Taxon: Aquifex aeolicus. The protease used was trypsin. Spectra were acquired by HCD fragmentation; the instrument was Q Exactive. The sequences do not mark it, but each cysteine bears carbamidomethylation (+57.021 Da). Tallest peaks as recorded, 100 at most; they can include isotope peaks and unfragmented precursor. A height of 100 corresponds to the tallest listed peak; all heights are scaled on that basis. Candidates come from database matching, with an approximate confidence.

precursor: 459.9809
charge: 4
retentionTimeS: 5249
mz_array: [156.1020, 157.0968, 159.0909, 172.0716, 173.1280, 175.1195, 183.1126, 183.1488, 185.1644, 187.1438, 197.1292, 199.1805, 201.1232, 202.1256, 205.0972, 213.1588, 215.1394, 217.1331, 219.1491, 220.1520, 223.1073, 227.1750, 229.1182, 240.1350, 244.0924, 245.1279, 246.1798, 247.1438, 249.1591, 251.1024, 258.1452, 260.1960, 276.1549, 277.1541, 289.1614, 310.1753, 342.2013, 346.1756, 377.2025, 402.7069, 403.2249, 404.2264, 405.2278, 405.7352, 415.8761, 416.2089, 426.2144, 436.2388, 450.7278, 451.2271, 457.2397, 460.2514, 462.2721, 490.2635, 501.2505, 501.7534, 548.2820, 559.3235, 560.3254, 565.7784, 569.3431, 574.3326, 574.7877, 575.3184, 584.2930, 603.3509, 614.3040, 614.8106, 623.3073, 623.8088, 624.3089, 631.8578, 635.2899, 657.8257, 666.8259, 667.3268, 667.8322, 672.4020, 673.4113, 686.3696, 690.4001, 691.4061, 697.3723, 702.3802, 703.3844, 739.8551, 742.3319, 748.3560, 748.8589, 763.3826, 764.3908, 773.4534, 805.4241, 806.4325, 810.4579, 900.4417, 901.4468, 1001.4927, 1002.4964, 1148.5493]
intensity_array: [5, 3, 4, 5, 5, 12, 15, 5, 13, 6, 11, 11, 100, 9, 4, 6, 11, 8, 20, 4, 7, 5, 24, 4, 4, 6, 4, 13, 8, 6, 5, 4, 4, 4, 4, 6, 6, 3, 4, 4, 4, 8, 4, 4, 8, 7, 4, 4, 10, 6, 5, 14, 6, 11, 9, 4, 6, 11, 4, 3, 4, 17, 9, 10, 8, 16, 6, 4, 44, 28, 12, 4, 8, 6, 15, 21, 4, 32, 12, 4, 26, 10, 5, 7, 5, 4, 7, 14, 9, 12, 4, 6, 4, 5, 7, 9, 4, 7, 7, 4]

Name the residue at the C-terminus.
That is lysine (K).

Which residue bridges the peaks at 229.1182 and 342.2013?
It works out to 113.0831, which fits leucine or isoleucine (L/I) (residue mass 113.0841).

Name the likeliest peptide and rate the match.
  LDIYSPFTHKEETEK	0.99

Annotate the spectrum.
201.1232 [a2], 202.1256 [a2 M+1], 229.1182 [b2], 258.1452 [y2-H2O], 276.1549 [y2], 342.2013 [b3], 346.1756 [PFT internal], 377.2025 [y3], 415.8761 [y10^3+], 416.2089 [y10^3+ M+1], 450.7278 [y7^2+], 451.2271 [y7^2+ M+1], 501.2505 [y8^2+], 501.7534 [y8^2+ M+1], 565.7784 [y9-H2O^2+], 574.7877 [y9^2+], 614.3040 [y10-H2O^2+], 614.8106 [y10-H2O^2+ M+1], 623.3073 [y10^2+], 623.8088 [y10^2+ M+1], 624.3089 [y10^2+ M+2], 635.2899 [y5], 657.8257 [b11-NH3^2+], 666.8259 [y11^2+], 667.3268 [y11^2+ M+1], 667.8322 [y11^2+ M+2], 739.8551 [y12-NH3^2+], 748.3560 [y12^2+], 748.8589 [y12^2+ M+1], 763.3826 [y6], 764.3908 [y6 M+1], 900.4417 [y7], 901.4468 [y7 M+1], 1001.4927 [y8], 1002.4964 [y8 M+1], 1148.5493 [y9]

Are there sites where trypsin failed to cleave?
1 found, after K10.